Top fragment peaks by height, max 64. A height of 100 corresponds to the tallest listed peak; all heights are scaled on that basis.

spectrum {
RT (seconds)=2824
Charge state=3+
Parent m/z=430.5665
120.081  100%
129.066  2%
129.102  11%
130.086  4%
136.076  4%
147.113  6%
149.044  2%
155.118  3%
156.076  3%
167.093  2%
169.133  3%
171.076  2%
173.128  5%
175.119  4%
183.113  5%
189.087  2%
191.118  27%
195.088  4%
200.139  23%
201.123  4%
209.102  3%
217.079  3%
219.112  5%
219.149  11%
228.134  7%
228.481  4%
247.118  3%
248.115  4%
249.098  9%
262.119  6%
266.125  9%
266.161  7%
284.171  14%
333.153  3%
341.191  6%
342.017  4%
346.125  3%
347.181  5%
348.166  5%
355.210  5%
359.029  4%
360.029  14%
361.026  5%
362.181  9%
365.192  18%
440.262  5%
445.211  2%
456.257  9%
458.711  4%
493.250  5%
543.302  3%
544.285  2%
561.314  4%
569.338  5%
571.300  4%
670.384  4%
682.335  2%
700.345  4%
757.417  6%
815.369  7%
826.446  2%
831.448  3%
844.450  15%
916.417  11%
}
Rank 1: AFNLSSTLTAHK, probability 99%
Molecular formula: C57H92N16O18; Monoisotopic mass: 1288.6776 Da; Share of listed intensity explained: 58%; Backbone bonds with an ion: 10 of 11; Taxon: Homo sapiens; Order taken from the database: A1-F2
What each peak is:
120.081  Imm-F
129.102  y1-H2O
130.086  y1-NH3
147.113  y1
171.076  internal ST-H2O
173.128  internal LS-CO
183.113  internal LS-H2O
189.087  internal ST
191.118  a2
200.139  internal NL-CO
201.123  internal LS
209.102  internal AH
219.112  b2
228.134  internal NL
262.119  internal FN
266.161  y2-H2O
284.171  y2
333.153  b3
355.210  y3
456.257  y4
569.338  y5
670.384  y6
757.417  y7
826.446  y8-H2O
844.450  y8

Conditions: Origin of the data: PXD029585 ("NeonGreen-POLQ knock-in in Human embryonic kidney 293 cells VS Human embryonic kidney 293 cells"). The sample is from Homo sapiens. Experimental condition: strain: HEK-293T; material: nuclear extract; extract: mNeonGreen-Trap immunoprecipitation. Digestion was done with trypsin. Note that the data were acquired on Orbitrap Exploris 480 with HCD fragmentation.